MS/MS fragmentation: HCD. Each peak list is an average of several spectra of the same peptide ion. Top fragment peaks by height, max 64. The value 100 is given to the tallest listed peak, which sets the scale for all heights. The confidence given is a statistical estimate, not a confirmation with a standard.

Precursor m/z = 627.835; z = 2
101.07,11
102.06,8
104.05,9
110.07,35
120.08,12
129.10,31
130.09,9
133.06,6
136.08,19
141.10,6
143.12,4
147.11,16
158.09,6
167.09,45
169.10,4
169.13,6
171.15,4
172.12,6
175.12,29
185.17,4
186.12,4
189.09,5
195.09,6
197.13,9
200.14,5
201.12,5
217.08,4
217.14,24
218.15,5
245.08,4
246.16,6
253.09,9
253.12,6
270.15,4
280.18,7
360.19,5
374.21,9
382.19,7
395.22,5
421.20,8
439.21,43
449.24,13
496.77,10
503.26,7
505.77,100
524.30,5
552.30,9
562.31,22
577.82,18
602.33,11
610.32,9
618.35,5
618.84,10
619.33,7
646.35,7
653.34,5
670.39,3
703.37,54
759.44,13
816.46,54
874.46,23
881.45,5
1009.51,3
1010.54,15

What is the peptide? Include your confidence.
MLH[Carbamidomethyl]LTVEQAR
Probability correct: 99%

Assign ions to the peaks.
y8++ = 505.77, y7 = 816.46, y6 = 703.37, b3 = 439.21, H immonium = 110.07, y1 = 175.12, a2 = 217.14, y9++ = 562.31, y8 = 1010.54, y5 = 602.33, Q immonium = 101.07, y8-H2O++ = 496.77, M immonium = 104.05, y3 = 374.21, b4 = 552.30, b3-H2O = 421.20, E immonium = 102.06, y4 = 503.26, y2 = 246.16, y1-NH3 = 158.09, b5 = 653.34, internal TV = 201.12, a4 = 524.30, b7 = 881.45, b8 = 1009.51